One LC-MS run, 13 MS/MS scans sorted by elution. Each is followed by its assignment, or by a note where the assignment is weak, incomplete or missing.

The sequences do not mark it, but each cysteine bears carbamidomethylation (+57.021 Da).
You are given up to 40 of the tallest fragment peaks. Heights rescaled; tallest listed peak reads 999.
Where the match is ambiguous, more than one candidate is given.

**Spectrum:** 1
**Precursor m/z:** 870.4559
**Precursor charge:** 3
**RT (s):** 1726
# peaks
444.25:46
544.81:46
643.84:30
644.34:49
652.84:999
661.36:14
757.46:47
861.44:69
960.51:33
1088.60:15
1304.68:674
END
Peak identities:
861.44 → b8
757.46 → y7-H2O
Likeliest peptide: LIFSDTPSTCVVAGAGAGKSTSLVLR selected as M+2 (prob. 25%)
Measured neutral mass: 2608.346 Da (M+2 peak)

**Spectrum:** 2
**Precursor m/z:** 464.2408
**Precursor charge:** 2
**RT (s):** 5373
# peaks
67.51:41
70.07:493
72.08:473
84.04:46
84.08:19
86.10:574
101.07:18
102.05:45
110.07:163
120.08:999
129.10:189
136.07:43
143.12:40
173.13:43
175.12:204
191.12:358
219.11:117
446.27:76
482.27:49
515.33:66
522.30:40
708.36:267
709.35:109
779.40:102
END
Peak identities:
175.12 → y1
522.30 → y4
708.36 → y6
779.40 → y7
219.11 → b2
191.12 → a2
84.04 → Imm-E-H2O
86.10 → Imm-L/I
102.05 → Imm-E
120.08 → Imm-F
136.07 → Imm-Y
Likeliest peptide: FAGEYLAR selected as M+1 (prob. 98%)
Measured neutral mass: 926.467 Da (M+1 peak)

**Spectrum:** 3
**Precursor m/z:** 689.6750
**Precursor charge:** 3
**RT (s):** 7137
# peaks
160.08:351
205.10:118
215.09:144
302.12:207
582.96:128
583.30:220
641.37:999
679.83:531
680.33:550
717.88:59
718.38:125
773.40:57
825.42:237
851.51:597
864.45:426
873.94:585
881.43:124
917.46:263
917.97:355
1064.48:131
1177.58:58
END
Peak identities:
641.37 → y5
851.51 → y7
717.88 → y12++
825.42 → y14++
873.94 → y15++
917.46 → y16++
773.40 → y13-NH3++
215.09 → b2-H2O
302.12 → b3-H2O
205.10 → a2
718.38 → y12++ iso1
917.97 → y16++ iso1
Likeliest peptide: MTSPSQFSPDHPIPIQQR selected as M+1 (prob. 90%)
Measured neutral mass: 2066.003 Da (M+1 peak)

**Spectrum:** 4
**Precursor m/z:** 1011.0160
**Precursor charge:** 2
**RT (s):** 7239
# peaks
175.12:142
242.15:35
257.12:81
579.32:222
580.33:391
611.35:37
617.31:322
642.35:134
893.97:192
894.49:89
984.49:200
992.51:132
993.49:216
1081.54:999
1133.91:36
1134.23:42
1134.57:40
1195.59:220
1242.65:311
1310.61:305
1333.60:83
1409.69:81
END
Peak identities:
175.12 → y1
642.35 → y6
984.49 → y10
1081.54 → y11
1195.59 → y12
1310.61 → y13
1409.69 → y14
242.15 → b2
611.35 → b5
257.12 → QQ internal
Likeliest peptide: IQQQLVDNPPGGMPVAEAR selected as M+1 (prob. 90%)
Measured neutral mass: 2020.017 Da (M+1 peak)

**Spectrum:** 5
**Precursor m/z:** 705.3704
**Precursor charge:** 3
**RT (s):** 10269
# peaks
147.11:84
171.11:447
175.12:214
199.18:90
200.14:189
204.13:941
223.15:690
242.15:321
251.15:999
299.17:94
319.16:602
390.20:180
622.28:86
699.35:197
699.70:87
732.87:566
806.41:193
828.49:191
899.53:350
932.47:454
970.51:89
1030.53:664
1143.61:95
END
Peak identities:
147.11 → y1
204.13 → y2
319.16 → y3
390.20 → y4
932.47 → y17++
251.15 → b2
732.87 → b13++
806.41 → b14++
223.15 → a2
699.35 → precursor-H2O+++
699.70 → precursor-NH3+++
Likeliest peptide: HLNSSDRVLVIDDFLAN(+0.98)GK (prob. 90%)
Measured neutral mass: 2113.089 Da

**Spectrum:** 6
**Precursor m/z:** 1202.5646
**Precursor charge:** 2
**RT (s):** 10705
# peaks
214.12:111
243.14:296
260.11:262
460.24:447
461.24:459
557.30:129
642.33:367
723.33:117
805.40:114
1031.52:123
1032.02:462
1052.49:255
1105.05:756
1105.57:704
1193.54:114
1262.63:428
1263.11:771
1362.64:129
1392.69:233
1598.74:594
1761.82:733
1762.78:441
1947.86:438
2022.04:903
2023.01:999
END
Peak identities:
723.33 → y6
1052.49 → y9
1598.74 → y14
1761.82 → y15
1947.86 → y16
214.12 → b2
642.33 → b5
805.40 → b6
1193.54 → precursor-NH3++
Likeliest peptide: NVNKWYGDFQVLTDCSTEVK selected as M+1 (prob. 85%)
Measured neutral mass: 2403.115 Da (M+1 peak)

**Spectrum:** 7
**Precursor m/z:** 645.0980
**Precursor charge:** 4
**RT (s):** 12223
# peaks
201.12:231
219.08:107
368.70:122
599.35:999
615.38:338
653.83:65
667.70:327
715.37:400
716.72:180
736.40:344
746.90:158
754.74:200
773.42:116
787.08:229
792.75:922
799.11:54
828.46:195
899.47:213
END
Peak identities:
599.35 → y5
736.40 → y6
368.70 → y6++
899.47 → y7
667.70 → y16+++
716.72 → y17+++
754.74 → y18+++
792.75 → y19+++
201.12 → b2
Likeliest peptide: SLNNFFTIRDVLEKYHPEVVR selected as M+1 (prob. 85%)
Measured neutral mass: 2576.363 Da (M+1 peak)

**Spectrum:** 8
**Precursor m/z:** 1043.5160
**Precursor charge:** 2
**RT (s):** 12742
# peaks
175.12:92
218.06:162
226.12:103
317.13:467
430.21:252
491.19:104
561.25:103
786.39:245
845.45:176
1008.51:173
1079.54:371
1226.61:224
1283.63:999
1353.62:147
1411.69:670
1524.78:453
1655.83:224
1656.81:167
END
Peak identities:
175.12 → y1
845.45 → y7
1008.51 → y8
1079.54 → y9
1226.61 → y10
1283.63 → y11
1411.69 → y12
1524.78 → y13
1655.83 → y14
218.06 → b2
317.13 → b3
430.21 → b4
561.25 → b5
Likeliest peptide: GCVLMLQGFAYTQLEQAR selected as M+1 (prob. 99%)
Measured neutral mass: 2085.017 Da (M+1 peak)

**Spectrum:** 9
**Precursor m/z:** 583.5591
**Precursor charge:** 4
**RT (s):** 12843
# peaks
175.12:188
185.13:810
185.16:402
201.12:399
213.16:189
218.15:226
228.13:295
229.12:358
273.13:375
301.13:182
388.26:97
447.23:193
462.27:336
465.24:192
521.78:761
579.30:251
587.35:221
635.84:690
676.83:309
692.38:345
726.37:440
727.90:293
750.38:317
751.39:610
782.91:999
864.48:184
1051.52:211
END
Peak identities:
175.12 → y1
465.24 → y8++
521.78 → y9++
579.30 → y10++
635.84 → y11++
692.38 → y12++
727.90 → y13++
Likeliest peptide: TGAQVFEAAAIIDLPELDGSRR selected as M+2 (prob. 85%)
Measured neutral mass: 2330.207 Da (M+2 peak)

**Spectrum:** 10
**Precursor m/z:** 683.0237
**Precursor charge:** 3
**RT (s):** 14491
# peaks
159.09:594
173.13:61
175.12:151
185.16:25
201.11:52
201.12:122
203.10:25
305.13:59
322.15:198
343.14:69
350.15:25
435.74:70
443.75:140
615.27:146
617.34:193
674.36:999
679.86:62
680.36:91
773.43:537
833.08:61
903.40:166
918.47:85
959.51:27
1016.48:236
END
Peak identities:
175.12 → y1
617.34 → y5
674.36 → y6
773.43 → y7
959.51 → y8
201.12 → b2
343.14 → b3-H2O
173.13 → a2
203.10 → TT internal
159.09 → Imm-W
Likeliest peptide: ISCPTTLLNSWVGPMLTR selected as M+1 (prob. 75%) or LSCPTTLLNSWVGPMLTR selected as M+1 (prob. 15%)
Leucine and isoleucine cannot be told apart here.
Measured neutral mass: 2046.049 Da (M+1 peak)

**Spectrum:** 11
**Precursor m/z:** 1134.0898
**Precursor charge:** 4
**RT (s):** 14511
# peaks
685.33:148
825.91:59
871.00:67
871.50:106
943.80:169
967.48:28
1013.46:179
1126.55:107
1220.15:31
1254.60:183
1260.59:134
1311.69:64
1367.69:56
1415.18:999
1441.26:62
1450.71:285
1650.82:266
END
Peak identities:
685.33 → y5
1013.46 → y8
1126.55 → y9
1254.60 → y10
1367.69 → y11
1650.82 → y13
825.91 → y13++
871.00 → b17++
871.50 → b17++ iso1
Likeliest peptide: VKLNTTLKTESVVAGQAPQVDEELVETPWLQIDNVFYEAR selected as M+3 (prob. 50%)
Measured neutral mass: 4532.330 Da (M+3 peak)

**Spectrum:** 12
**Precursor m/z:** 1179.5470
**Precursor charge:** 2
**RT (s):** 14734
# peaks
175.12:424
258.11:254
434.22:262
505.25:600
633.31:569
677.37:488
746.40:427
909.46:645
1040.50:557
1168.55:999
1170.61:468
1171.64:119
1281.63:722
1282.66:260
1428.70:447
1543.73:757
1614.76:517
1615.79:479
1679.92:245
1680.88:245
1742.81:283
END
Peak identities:
175.12 → y1
434.22 → y3
505.25 → y4
633.31 → y5
746.40 → y6
909.46 → y7
1040.50 → y8
1168.55 → y9
1281.63 → y10
1428.70 → y11
1543.73 → y12
1614.76 → y13
1742.81 → y14
258.11 → EQ internal
Likeliest peptide: LDEQEQADFLQMYLQAMQR selected as M+1 (prob. 98%)
Measured neutral mass: 2357.079 Da (M+1 peak)

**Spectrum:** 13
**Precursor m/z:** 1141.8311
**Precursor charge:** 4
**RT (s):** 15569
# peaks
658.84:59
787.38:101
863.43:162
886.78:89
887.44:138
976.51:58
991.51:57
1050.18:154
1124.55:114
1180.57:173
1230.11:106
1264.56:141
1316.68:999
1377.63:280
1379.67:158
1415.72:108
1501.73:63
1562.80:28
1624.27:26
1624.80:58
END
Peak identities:
991.51 → y8
1316.68 → y11
658.84 → y11++
1415.72 → y12
1562.80 → y13
1264.56 → b11
1377.63 → b12
1180.57 → b20++
787.38 → b20+++
1230.11 → b21++
886.78 → b23+++
Likeliest peptide: RGPFNEDTFAELPEKDWTLLVQAVDQFVPEVAELLENFR selected as M+2 (prob. 55%)
Measured neutral mass: 4563.295 Da (M+2 peak)

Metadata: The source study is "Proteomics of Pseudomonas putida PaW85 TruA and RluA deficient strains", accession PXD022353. organism=Pseudomonas putida KT2440. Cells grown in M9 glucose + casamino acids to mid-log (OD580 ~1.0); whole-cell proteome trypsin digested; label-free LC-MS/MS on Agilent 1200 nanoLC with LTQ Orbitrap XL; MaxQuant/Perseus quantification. Experimental condition: strain: PaW85 (KT2440 isogenic); material: whole cells; genotype: rluA deletion; medium: M9 glucose + casamino acids; time: mid-log phase. The digest was prepared with trypsin. Run on LTQ Orbitrap XL.